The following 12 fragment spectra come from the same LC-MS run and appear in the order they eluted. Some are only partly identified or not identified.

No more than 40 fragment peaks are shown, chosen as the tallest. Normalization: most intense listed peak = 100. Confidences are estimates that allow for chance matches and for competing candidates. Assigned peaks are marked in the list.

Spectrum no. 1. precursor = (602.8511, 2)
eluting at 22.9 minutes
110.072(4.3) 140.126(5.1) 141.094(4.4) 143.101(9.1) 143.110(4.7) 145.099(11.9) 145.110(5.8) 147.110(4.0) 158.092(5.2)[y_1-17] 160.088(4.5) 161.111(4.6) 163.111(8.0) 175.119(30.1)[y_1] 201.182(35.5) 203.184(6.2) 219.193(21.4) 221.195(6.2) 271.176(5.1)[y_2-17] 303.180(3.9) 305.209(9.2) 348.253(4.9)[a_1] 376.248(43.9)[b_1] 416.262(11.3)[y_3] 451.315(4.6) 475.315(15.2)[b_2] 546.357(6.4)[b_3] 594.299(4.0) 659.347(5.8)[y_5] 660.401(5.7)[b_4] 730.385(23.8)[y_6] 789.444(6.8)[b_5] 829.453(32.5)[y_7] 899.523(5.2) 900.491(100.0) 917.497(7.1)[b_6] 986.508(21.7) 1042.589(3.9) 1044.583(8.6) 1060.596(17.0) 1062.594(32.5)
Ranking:
- [iTRAQ8plex]-AVANEQLR | 99%
Modified residues: an iTRAQ 8-plex tag on the N-terminus | Mass error: -0.2 ppm | Bonds covered: 7 of 7 | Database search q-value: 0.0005 | Protein: Elongation factor 1-gamma (C7M84_022687, A0A3R7NDA8)

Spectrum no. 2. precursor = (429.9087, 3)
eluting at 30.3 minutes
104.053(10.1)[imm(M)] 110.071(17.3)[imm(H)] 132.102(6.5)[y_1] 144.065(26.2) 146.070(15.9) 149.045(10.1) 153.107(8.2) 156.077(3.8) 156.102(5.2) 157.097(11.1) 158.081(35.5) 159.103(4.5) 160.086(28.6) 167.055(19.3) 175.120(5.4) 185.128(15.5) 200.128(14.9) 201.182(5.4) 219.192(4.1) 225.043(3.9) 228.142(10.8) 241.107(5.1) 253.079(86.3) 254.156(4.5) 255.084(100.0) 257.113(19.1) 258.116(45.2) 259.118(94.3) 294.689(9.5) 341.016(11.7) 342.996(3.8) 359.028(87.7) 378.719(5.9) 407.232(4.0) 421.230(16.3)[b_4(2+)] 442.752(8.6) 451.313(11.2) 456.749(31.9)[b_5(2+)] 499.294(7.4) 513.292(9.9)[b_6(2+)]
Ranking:
- [iTRAQ8plex]-HRNEALML | 65%
- other | 35%

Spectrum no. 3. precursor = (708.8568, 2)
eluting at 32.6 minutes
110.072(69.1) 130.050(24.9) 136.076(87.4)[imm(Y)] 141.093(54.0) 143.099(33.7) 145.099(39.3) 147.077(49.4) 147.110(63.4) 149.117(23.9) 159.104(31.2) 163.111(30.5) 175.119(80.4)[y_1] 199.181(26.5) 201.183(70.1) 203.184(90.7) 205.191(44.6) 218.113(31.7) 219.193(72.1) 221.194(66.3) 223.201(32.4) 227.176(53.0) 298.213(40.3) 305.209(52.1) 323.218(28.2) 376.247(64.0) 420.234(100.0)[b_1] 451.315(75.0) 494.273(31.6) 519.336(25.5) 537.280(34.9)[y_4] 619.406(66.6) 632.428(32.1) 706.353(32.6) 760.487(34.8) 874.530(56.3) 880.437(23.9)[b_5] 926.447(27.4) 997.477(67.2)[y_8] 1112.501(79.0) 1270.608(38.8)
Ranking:
- [iTRAQ8plex]-DMSLEAYQR | 40%
- other | 60%

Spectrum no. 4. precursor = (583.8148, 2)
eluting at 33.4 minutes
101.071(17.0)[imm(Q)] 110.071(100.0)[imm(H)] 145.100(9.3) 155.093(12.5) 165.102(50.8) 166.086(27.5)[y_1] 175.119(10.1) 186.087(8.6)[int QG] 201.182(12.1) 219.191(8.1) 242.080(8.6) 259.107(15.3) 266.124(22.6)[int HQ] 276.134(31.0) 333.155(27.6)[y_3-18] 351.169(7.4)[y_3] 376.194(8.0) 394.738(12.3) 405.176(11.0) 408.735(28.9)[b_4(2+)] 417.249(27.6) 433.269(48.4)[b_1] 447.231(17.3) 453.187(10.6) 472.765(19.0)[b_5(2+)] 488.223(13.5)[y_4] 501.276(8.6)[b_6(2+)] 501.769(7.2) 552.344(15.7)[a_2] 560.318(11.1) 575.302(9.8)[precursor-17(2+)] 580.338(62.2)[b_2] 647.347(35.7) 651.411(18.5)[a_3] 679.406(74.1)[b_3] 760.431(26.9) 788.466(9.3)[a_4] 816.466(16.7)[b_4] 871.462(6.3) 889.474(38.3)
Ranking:
- [iTRAQ8plex]-QFVHQGF | 98%
Modified residues: an iTRAQ 8-plex tag on the N-terminus | Mass error: -3.1 ppm | Bonds covered: 6 of 6 | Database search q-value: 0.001

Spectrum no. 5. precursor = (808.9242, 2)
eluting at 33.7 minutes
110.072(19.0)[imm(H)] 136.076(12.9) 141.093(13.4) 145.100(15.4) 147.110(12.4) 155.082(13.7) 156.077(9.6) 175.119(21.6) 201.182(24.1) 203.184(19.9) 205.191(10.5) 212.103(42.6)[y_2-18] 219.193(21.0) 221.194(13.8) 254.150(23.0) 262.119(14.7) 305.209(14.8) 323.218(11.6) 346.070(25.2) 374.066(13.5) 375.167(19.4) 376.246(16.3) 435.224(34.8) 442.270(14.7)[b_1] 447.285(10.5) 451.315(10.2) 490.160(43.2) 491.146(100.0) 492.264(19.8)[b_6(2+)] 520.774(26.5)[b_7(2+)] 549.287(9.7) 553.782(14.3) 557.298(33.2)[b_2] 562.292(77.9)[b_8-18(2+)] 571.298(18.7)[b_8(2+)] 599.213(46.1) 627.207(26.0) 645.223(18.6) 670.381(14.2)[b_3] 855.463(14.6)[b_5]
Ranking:
- [iTRAQ8plex]-HDIGQQGTVFNP | 99%
Modified residues: an iTRAQ 8-plex tag on the N-terminus | Mass error: +4.8 ppm | Bonds covered: 7 of 11 | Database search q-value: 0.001 | Protein: Putative fibrillin-2-like (C7M84_002386, A0A3R7PW33)

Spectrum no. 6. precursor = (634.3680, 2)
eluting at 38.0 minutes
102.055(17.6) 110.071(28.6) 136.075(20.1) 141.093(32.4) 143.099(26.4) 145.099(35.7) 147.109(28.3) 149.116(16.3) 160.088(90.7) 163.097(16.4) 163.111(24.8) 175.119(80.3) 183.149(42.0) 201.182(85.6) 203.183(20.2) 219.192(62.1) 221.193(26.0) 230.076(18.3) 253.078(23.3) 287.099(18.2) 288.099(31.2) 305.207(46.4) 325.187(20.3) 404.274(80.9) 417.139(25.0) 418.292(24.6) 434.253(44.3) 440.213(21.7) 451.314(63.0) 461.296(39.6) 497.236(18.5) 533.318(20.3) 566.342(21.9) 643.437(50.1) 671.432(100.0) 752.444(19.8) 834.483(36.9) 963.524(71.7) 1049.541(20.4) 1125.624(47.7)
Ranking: not identified

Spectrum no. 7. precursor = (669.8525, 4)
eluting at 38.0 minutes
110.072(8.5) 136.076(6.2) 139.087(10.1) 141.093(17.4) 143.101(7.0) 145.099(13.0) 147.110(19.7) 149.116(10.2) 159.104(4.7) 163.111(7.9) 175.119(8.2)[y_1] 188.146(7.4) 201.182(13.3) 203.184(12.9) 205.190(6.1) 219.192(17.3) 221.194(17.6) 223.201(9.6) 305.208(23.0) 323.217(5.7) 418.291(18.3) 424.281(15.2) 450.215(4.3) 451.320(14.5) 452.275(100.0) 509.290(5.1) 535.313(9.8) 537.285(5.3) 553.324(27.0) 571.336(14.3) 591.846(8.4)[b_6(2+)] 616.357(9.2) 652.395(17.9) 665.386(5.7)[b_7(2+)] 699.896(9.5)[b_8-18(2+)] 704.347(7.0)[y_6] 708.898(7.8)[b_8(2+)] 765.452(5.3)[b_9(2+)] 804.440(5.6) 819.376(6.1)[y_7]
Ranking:
- [iTRAQ8plex]-K[iTRAQ8plex]ATDSAFSLGEAADGVNC[Carbamidomethyl]VR | 90%
Modified residues: an iTRAQ 8-plex tag on the N-terminus, an iTRAQ 8-plex tag on K1 and carbamidomethylation on C18 | Mass error: +0.4 ppm | Bonds covered: 7 of 19 | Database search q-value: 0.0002 | Protein: Pyridoxal-dependent decarboxylase domain-containing protein 1 (C7M84_002438, A0A423TQV1)

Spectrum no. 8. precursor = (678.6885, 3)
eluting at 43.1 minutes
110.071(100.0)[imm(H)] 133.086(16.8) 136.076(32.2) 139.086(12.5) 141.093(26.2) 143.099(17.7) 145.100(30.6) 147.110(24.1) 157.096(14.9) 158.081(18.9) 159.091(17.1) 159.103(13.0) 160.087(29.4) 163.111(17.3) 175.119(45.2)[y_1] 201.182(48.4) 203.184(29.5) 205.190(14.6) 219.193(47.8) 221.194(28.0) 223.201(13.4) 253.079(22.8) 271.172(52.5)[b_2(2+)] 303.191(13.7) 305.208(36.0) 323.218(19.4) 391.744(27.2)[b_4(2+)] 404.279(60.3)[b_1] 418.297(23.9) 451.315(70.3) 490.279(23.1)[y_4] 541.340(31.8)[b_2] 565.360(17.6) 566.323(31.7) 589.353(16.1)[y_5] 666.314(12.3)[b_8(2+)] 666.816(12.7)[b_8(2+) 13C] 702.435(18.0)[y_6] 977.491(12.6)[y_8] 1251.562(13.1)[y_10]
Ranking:
- [iTRAQ8plex]-VHLQNC[Carbamidomethyl]C[Carbamidomethyl]DLVAIMR selected as M+1 | 99%
Modified residues: an iTRAQ 8-plex tag on the N-terminus, carbamidomethylation on C6 and carbamidomethylation on C7 | Bonds covered: 8 of 13 | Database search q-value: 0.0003

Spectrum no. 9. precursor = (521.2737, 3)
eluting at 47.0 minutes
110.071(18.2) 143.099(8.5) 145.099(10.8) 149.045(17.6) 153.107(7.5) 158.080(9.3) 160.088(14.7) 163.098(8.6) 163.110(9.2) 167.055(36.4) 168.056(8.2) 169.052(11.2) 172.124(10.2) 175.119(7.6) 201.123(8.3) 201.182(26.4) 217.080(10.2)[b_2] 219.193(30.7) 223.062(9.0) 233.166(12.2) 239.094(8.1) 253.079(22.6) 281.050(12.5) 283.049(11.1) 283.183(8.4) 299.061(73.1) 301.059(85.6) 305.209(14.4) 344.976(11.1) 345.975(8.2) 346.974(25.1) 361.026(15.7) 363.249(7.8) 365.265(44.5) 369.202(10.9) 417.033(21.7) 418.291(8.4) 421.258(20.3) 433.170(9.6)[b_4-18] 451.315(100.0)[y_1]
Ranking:
- TDFSFIGDDIK[iTRAQ8plex] | 45%
- other | 55%

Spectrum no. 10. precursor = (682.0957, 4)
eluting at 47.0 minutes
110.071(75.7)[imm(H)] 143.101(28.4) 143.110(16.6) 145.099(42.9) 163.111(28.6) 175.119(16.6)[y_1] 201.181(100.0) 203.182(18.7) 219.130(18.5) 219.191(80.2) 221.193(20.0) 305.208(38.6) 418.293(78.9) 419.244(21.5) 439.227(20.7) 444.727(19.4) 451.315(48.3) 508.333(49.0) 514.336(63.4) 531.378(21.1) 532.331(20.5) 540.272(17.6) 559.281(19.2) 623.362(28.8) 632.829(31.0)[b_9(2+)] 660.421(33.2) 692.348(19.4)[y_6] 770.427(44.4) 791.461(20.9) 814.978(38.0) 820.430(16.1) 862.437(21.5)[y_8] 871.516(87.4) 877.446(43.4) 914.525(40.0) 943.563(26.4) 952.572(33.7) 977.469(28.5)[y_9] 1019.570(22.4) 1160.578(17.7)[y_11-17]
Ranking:
- [iTRAQ8plex]-TITTHFGSDHFSIN[Deamidated]GLMLSGER | 40%
- other | 60%

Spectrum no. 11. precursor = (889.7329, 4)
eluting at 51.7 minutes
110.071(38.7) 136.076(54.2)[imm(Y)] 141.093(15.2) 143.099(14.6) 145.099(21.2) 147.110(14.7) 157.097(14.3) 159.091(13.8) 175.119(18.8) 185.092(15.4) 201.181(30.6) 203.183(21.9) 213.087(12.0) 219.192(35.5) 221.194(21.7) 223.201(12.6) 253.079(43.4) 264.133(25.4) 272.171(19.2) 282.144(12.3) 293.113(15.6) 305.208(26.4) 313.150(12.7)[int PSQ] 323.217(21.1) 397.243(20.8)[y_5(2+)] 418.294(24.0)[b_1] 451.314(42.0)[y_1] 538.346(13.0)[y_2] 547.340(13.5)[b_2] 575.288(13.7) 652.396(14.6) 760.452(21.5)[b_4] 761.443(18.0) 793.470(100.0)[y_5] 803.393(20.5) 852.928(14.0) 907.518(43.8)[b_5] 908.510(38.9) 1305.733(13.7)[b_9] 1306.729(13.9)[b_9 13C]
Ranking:
- [iTRAQ8plex]-LEVNFPTTVPSQSTAPNVAIYEVPSASK[iTRAQ8plex] selected as M+1 | 60%
- [iTRAQ8plex]-LEVNFPTTVPSQSTAPN[Deamidated]VAIYEVPSASK[iTRAQ8plex] | 20%
- [iTRAQ8plex]-LEVNFPTTVPSQ[Deamidated]STAPNVAIYEVPSASK[iTRAQ8plex] | 5%
Either deamidation, or the instrument picked a heavier isotope.
Protein: Putative basement membrane-specific heparan sulfate proteoglycan core protein isoform X11 (C7M84_005268, A0A3R7SUV3)

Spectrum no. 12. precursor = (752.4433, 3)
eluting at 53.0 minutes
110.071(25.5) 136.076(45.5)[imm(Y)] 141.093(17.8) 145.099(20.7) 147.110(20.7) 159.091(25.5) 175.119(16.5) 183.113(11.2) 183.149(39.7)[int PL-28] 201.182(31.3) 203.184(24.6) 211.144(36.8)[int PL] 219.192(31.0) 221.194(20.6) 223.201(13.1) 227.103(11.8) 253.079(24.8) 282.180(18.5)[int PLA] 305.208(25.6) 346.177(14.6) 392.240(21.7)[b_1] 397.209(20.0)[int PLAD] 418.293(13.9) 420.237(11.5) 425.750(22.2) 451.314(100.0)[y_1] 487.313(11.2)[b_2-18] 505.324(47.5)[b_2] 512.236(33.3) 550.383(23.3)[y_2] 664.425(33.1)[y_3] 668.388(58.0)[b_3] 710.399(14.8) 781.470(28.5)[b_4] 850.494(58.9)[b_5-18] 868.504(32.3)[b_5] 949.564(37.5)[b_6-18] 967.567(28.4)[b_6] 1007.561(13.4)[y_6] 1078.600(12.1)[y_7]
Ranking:
- [iTRAQ8plex]-SIYISVPLADDLNVK[iTRAQ8plex] | 99%
Modified residues: an iTRAQ 8-plex tag on the N-terminus and an iTRAQ 8-plex tag on K15 | Mass error: +2.1 ppm | Bonds covered: 11 of 14 | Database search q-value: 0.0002

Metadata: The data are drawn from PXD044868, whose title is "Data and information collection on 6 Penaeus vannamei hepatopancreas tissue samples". In terms of species, the sample is from Penaeus vannamei. Conditions of this sample: material: hepatopancreas; treatment: white spot syndrome virus infection; time: 12 h post infection. The protease here was trypsin. Instrument for these spectra: Q Exactive HF.